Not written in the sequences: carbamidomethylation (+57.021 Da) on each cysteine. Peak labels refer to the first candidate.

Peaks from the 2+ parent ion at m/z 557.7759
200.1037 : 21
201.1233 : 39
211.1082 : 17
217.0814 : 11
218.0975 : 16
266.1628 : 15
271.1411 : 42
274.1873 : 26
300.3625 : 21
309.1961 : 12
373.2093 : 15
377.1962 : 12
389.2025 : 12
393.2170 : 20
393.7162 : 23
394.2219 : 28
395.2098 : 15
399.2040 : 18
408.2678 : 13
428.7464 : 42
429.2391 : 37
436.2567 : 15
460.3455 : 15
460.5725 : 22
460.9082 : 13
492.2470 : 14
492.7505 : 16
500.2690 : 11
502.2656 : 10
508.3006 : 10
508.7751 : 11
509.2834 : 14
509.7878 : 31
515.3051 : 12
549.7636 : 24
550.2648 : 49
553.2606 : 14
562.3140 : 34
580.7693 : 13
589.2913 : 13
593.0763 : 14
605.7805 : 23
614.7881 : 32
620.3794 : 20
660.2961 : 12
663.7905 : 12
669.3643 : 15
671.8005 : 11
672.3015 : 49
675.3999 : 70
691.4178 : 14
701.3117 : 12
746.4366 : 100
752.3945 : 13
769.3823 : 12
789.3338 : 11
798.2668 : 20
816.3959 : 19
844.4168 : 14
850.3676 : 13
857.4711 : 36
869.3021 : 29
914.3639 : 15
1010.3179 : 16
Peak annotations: y2 at 266.16 | b3 at 271.14 | y3-NH3 at 377.20 | y3 at 394.22 | y5-H3PO4 at 562.31 | y5 at 660.30 | y6-H3PO4 at 675.40 | y7-H3PO4 at 746.44 | y7 at 844.42
Hits: {"AAQALS(ph)VQDK(+4)": 0.99}
Modified residues: phosphorylation on S6 and a SILAC label on K10
Chemical formula: C43H72[2H]4N13O19P
Theoretical neutral mass: 1113.5369 Da
Error: +0.3 ppm
Matched intensity: 24%
Bond coverage: 4 of 9
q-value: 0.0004
From protein: Reduced folate transporter (SLC19A1, P41440)
Residues: 480-489
Neutral mass: 1113.537 Da

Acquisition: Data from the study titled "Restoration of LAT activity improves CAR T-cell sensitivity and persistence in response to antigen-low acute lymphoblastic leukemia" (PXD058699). Organism(s): Homo sapiens. The sample: strain: Jurkat (CD22BBz CAR clone) co-incubated with NALM6; material: cells; time: 15 min co-incubation; extract: phosphopeptides (TiO2 and Fe-NTA enrichment); fraction: high pH fraction 6. Digest: trypsin. MS instrument: Q Exactive HF-X | fragmentation: HCD.